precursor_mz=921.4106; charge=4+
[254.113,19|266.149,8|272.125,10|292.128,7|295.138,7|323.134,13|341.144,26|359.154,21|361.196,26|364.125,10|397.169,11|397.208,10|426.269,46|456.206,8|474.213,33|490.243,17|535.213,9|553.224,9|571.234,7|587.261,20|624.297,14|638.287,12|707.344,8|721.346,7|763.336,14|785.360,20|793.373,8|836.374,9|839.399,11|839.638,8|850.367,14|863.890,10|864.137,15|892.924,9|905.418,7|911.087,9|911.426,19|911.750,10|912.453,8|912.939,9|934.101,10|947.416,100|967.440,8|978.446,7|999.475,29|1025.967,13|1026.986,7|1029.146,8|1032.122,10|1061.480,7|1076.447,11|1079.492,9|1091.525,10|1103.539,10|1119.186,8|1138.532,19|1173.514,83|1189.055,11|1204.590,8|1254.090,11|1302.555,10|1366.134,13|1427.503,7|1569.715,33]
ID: ETPSSS(ph)PVSPQETPQHESKPGLEPEPSSADEWR
Assignment confidence: tentative, 45%
Next best: ET(ph)PSSSPVSPQETPQHESKPGLEPEPSSADEWR (speculative, 25%); ETPS(ph)SSPVSPQETPQHESKPGLEPEPSSADEWR (speculative, 15%); ETPSS(ph)SPVSPQETPQHESKPGLEPEPSSADEWR (speculative, 10%)
The peaks do not settle the modification site.
Observed mass: 3681.613 Da
Labelled peaks (top candidate): 361.196 (y2), 490.243 (y3), 763.336 (y6), 850.367 (y7), 947.416 (y8), 474.213 (y8++), 1173.514 (y10), 587.261 (y10++), 1302.555 (y11), 1569.715 (y14), 785.360 (y14++), 892.924 (y16++), 1025.967 (y18++), 1138.532 (y20++), 1189.055 (y21++), 1366.134 (y24++), 911.087 (y24+++), 863.890 (y31++++), 397.169 (b4-H2O), 571.234 (b6-H3PO4), 1079.492 (b11-H3PO4), 836.374 (b16-H3PO4++), 254.113 (int PSS-H2O), 272.125 (int PSS), 341.144 (int QET-H2O), 359.154 (int QET), 364.125 (int S(ph)PV), 397.208 (int PGLE), 456.206 (int PQET), 707.344 (int PQHESK), 864.137 (y31++++ M+1), 911.426 (y24+++ M+1)

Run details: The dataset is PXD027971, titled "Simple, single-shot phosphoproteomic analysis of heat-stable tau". Organisms in this study: Macaca mulatta and Rattus norvegicus. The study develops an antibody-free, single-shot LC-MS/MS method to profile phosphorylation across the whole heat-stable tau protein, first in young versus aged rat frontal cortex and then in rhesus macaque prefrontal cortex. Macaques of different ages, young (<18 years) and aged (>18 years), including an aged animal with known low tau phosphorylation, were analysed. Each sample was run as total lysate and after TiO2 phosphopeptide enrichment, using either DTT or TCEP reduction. Proteolysis was carried out with trypsin. MS instrument: Q Exactive.